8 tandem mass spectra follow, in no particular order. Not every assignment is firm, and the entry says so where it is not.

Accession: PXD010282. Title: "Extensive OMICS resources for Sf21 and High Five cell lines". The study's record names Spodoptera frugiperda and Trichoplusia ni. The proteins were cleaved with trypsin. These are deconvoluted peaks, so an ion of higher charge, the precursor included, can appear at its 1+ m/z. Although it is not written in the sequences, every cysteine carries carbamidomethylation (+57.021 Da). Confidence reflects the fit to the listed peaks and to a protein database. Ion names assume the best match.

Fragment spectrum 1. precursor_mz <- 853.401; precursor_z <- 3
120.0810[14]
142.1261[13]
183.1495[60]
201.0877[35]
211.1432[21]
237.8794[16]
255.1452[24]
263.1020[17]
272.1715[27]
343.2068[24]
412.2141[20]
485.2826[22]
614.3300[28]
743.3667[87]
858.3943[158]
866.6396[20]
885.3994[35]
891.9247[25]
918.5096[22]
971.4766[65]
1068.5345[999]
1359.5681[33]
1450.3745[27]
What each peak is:
| m/z | ion |
|---|---|
| 120.0810 | immonium F |
| 183.1495 | internal LP-CO |
| 201.0877 | b2 |
| 211.1432 | internal LP |
| 255.1452 | y2-NH3 |
| 263.1020 | internal FD |
| 272.1715 | y2 |
| 343.2068 | y3 |
| 485.2826 | y5 |
| 614.3300 | y6 |
| 743.3667 | y7 |
| 858.3943 | y8 |
| 885.3994 | b9 |
| 971.4766 | y9 |
| 1068.5345 | y10 |
| 1359.5681 | b13-H2O |
Sequences that fit:
#1 AEAQGDLAEFDETLPLDEEAAAPR	good
Order taken from the database: A1-E2, A3-E9, F10-L14, P23-R24

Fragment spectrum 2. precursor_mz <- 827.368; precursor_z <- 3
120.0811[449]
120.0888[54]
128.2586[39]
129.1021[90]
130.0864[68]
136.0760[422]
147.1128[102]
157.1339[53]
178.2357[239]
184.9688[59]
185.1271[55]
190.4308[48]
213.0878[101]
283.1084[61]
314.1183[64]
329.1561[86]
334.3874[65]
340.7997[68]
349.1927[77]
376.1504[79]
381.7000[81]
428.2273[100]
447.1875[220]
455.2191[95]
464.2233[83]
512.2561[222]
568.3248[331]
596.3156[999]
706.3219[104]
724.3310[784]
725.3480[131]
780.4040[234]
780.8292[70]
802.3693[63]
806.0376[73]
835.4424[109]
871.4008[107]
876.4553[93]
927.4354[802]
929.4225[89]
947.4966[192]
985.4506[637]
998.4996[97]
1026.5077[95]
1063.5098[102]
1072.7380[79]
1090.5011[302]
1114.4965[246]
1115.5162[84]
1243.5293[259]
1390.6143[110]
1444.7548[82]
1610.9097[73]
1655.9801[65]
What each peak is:
| m/z | ion |
|---|---|
| 120.0811 | immonium F |
| 129.1021 | y1-H2O |
| 130.0864 | y1-NH3 |
| 136.0760 | immonium Y |
| 147.1128 | y1 |
| 213.0878 | internal PD |
| 329.1561 | b3 |
| 349.1927 | y3 |
| 376.1504 | internal PDY |
| 381.7000 | b8-H2O²⁺ |
| 428.2273 | b4 |
| 447.1875 | internal PDYA |
| 455.2191 | b9-H2O²⁺ |
| 464.2233 | b9²⁺ |
| 512.2561 | y4 |
| 568.3248 | a6 |
| 596.3156 | b6 |
| 706.3219 | y6-H2O |
| 724.3310 | y6 |
| 780.4040 | b8 |
| 806.0376 | precursor-CH4SO³⁺ |
| 871.4008 | y7 |
| 927.4354 | b9 |
| 985.4506 | y9 |
| 1026.5077 | b10-CH4SO |
| 1090.5011 | b10 |
| 1114.4965 | y10 |
| 1243.5293 | y11 |
| 1390.6143 | y12 |
Sequences that fit:
#1 GRDVPAPSM[Oxidation]YFEEGGFPDYAMK	firm
Order taken from the database: G1-D3, P5-A6, P7-S8, P17-D18, A20-M21

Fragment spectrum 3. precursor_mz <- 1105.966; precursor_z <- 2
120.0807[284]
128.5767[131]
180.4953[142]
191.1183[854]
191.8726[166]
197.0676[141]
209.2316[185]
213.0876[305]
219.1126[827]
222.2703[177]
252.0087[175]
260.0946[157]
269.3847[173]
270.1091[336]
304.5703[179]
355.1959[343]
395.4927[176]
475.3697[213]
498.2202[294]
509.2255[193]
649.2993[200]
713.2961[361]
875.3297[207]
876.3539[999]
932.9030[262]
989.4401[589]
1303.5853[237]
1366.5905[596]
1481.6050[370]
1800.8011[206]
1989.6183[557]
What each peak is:
| m/z | ion |
|---|---|
| 120.0807 | immonium F |
| 191.1183 | a2 |
| 213.0876 | internal PD |
| 219.1126 | b2 |
| 270.1091 | internal PDG |
| 498.2202 | internal PDGLD |
| 649.2993 | y6-CH4SO |
| 713.2961 | y6 |
| 876.3539 | y7 |
| 989.4401 | y8 |
| 1366.5905 | y11 |
| 1481.6050 | y12 |
Sequences that fit:
#1 AFEPDGLDDFDIYSNM[Oxidation]SMK	tentative
#2 AFEPDGLDDFDIYSNMSM[Oxidation]K	speculative

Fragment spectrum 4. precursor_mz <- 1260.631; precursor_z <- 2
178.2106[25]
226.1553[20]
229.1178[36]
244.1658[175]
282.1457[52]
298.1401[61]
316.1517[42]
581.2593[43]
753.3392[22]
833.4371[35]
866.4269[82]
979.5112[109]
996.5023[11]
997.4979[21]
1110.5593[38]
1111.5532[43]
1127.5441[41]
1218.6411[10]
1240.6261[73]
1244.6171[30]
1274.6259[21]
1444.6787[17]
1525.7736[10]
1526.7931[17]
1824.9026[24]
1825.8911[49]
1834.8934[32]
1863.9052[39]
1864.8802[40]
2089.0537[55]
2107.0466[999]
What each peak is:
| m/z | ion |
|---|---|
| 226.1553 | y2-H2O |
| 229.1178 | b2 |
| 244.1658 | y2 |
| 282.1457 | internal PPS |
| 298.1401 | b3-H2O |
| 316.1517 | b3 |
| 581.2593 | internal PPSPSD |
| 833.4371 | y9 |
| 996.5023 | y10 |
| 1127.5441 | y11 |
| 1240.6261 | y12 |
| 1525.7736 | y15 |
| 1824.9026 | y18 |
| 1825.8911 | y18 13C |
Sequences that fit:
#1 IDSVPPSPSDTAIIMYTSGSTGVPK	good
Order taken from the database: I1-D2, V4-S7, P8-D10, T11-I13, T17-V23, P24-K25

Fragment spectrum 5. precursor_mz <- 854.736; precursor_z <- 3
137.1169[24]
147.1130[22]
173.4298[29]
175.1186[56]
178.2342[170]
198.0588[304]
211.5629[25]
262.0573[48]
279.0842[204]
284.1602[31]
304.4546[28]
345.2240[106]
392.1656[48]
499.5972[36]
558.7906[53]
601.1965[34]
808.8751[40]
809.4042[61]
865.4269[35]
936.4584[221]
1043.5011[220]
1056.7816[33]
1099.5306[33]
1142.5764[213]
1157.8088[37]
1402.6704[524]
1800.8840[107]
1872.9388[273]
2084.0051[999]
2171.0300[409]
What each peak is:
| m/z | ion |
|---|---|
| 175.1186 | y1 |
| 279.0842 | b2 |
| 345.2240 | y3 |
| 392.1656 | b3 |
| 558.7906 | y11²⁺ |
| 808.8751 | y16²⁺ |
| 865.4269 | y17²⁺ |
| 936.4584 | y19²⁺ |
| 1099.5306 | y11-NH3 |
| 1142.5764 | y23²⁺ |
| 1402.6704 | y14 |
| 1800.8840 | y18 |
| 2084.0051 | y21 |
| 2171.0300 | y22 |
Sequences that fit:
#1 MM[Oxidation]LSPDAALVDGNDGRGELSGDAVR	fair
#2 M[Oxidation]MLSPDAALVDGNDGRGELSGDAVR	speculative

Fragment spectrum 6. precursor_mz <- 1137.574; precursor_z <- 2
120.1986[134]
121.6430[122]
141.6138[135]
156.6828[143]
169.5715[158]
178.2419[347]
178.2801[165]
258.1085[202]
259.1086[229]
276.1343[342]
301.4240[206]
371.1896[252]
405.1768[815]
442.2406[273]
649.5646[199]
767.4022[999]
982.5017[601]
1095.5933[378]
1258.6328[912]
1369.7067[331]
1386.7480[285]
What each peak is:
| m/z | ion |
|---|---|
| 258.1085 | internal QE |
| 259.1086 | b2-NH3 |
| 276.1343 | b2 |
| 371.1896 | internal QEL |
| 405.1768 | b3 |
| 442.2406 | y4 |
| 767.4022 | y7 |
| 982.5017 | y9 |
| 1095.5933 | y10 |
| 1258.6328 | y11 |
Sequences that fit:
#1 FQELQELQYLTNPDLHASK	good
Order taken from the database: F1-Q2, L4-Q8, T11-N12, P13-L15, H16-K19

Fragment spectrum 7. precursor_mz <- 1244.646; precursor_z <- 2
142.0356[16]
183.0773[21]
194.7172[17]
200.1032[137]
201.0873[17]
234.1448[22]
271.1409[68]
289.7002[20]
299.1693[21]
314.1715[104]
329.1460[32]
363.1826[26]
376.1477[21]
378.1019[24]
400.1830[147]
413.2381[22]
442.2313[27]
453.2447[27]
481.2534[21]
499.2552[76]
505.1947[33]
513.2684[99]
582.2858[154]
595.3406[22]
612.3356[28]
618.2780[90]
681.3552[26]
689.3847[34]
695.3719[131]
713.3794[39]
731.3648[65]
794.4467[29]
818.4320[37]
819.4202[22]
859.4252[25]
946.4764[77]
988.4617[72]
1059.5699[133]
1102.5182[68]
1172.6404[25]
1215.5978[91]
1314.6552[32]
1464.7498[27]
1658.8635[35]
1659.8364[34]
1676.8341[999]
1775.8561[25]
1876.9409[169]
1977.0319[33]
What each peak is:
| m/z | ion |
|---|---|
| 183.0773 | b2-NH3 |
| 200.1032 | b2 |
| 201.0873 | internal AE |
| 234.1448 | y2 |
| 271.1409 | b3 |
| 314.1715 | internal AEI |
| 329.1460 | internal QAE |
| 363.1826 | y3 |
| 376.1477 | internal PDY |
| 400.1830 | b4 |
| 413.2381 | internal AEIV |
| 442.2313 | internal QAEI |
| 505.1947 | internal PDYE |
| 513.2684 | b5 |
| 612.3356 | b6 |
| 618.2780 | internal PDYEI |
| 689.3847 | y6 |
| 695.3719 | b7-H2O |
| 713.3794 | b7 |
| 731.3648 | internal PDYEIL |
| 794.4467 | b8-H2O |
| 818.4320 | y7 |
| 946.4764 | y8 |
| 1059.5699 | y9 |
| 1172.6404 | y10 |
| 1464.7498 | y12 |
| 1659.8364 | y14-NH3 |
| 1676.8341 | y14 |
| 1876.9409 | y16 |
Sequences that fit:
#1 AQAEIVTVPDYEILQENLVESK	firm
Order taken from the database: A1-Q2, P9-D10, Y11-E12, N17-V19, S21-K22

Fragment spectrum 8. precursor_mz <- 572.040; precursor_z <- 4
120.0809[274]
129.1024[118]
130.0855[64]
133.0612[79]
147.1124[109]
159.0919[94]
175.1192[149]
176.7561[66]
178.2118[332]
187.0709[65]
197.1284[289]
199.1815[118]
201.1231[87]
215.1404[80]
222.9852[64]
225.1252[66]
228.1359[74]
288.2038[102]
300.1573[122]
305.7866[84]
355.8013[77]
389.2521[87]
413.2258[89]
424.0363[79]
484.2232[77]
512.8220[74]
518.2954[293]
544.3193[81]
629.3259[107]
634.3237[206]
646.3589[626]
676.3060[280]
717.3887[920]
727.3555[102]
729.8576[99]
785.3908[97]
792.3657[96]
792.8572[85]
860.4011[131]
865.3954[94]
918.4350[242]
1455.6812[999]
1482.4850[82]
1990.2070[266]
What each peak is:
| m/z | ion |
|---|---|
| 120.0809 | immonium F |
| 175.1192 | y1 |
| 197.1284 | internal TL-H2O |
| 215.1404 | internal TL |
| 288.2038 | y2 |
| 389.2521 | y3 |
| 518.2954 | y4 |
| 629.3259 | y5-NH3 |
| 646.3589 | y5 |
| 717.3887 | y6 |
| 1455.6812 | b12 |
Sequences that fit:
#1 FLM[Oxidation]HNPDKDPPFIAQETLR	good
Order taken from the database: F1-F12